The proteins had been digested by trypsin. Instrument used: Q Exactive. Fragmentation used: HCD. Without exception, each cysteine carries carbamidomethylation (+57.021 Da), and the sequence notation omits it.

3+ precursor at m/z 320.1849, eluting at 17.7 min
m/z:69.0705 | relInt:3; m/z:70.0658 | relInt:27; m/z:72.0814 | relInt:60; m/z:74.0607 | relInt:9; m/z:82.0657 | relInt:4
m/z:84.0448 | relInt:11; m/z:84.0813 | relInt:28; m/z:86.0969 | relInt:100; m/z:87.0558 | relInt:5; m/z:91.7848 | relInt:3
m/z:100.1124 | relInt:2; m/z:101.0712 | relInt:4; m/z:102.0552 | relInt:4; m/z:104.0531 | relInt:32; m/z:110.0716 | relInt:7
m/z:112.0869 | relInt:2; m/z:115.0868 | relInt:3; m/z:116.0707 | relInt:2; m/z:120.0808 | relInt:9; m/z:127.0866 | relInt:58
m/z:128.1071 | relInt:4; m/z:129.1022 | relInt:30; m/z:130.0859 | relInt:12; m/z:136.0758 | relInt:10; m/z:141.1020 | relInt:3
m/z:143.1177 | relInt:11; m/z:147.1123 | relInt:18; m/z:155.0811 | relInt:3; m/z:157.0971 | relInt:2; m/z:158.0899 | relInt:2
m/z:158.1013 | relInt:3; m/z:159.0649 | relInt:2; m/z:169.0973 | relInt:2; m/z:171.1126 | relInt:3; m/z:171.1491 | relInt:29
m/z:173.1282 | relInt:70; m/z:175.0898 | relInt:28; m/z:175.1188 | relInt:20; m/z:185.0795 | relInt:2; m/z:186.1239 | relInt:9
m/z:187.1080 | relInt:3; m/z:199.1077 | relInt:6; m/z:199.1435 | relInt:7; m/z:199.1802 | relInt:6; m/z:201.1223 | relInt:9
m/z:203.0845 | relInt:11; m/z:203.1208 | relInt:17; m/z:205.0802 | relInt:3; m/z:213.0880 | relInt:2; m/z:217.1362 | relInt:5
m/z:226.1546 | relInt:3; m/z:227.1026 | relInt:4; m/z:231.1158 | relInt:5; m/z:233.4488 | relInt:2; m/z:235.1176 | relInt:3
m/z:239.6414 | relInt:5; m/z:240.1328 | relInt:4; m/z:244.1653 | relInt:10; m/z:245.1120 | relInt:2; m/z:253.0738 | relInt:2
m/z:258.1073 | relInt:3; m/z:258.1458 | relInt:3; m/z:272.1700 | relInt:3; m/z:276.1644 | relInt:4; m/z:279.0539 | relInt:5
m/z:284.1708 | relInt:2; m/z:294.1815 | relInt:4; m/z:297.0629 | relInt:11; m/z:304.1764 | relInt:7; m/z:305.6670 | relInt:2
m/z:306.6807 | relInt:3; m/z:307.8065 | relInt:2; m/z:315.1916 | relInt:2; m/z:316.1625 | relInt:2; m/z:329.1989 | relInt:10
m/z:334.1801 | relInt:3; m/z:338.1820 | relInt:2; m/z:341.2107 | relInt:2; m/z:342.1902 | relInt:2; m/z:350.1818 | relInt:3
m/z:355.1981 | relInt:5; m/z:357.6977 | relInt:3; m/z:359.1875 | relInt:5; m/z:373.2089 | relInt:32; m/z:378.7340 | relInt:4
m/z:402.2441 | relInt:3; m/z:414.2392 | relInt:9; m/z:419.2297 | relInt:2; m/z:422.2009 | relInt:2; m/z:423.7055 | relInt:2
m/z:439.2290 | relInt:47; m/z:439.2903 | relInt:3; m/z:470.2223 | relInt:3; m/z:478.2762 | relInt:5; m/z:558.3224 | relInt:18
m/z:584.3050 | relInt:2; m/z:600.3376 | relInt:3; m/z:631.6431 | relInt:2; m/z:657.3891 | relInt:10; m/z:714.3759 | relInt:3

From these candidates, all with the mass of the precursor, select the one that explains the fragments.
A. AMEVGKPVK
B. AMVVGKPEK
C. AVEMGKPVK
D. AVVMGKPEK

B, sequence AMVVGKPEK.

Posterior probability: 99%
Fragment matches: 70.0658 [immonium P], 72.0814 [immonium V], 74.0607 [y1++], 84.0448 [immonium E-H2O], 84.0813 [immonium K-NH3], 102.0552 [immonium E], 104.0531 [immonium M], 129.1022 [y1-H2O], 130.0859 [y1-NH3], 147.1123 [y1], 175.0898 [a2], 187.1080 [y3++], 203.0845 [b2], 258.1458 [y2-H2O], 329.1989 [y6++], 355.1981 [y3-H2O], 373.2089 [y3], 378.7340 [y7++], 558.3224 [y5], 657.3891 [y6]